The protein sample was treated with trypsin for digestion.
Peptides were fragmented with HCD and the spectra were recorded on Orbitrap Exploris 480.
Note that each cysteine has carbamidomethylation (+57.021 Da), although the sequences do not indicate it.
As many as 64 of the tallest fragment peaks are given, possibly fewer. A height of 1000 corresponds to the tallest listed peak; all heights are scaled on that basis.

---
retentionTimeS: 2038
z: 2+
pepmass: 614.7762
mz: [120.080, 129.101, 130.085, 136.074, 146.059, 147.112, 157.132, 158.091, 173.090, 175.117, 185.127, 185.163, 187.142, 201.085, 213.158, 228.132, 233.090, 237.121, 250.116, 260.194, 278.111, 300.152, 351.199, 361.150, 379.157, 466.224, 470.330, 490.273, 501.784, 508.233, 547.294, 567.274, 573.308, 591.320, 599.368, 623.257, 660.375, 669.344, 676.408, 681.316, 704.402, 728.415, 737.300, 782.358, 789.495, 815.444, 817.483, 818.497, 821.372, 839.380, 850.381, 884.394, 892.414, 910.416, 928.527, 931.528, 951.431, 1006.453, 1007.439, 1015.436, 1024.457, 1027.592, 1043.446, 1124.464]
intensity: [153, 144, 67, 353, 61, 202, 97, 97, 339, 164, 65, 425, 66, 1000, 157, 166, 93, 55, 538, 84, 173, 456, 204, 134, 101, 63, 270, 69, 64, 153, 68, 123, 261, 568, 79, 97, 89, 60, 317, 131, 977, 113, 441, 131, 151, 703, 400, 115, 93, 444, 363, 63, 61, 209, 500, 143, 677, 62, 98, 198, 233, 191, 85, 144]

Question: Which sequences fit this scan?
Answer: NYTINDMMAR
How sure: very high

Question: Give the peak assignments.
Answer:
136.074 Imm-Y
158.091 y1-NH3
175.117 y1
250.116 a2
278.111 b2
361.150 b3-H2O
379.157 b3
508.233 y4
623.257 y5
737.300 y6
850.381 y7
951.431 y8
Probably co-isolated: RVYATILNAGTNTDGFK/3 at m/z 614.32, with y1 147.112, y3 351.199, y4 466.224, b4 490.273, y5 567.274, b5 591.320, y6 681.316, b6 704.402, y7 782.358, b7 817.483, y8 839.380, y9 910.416, b8 931.528, y10 1024.457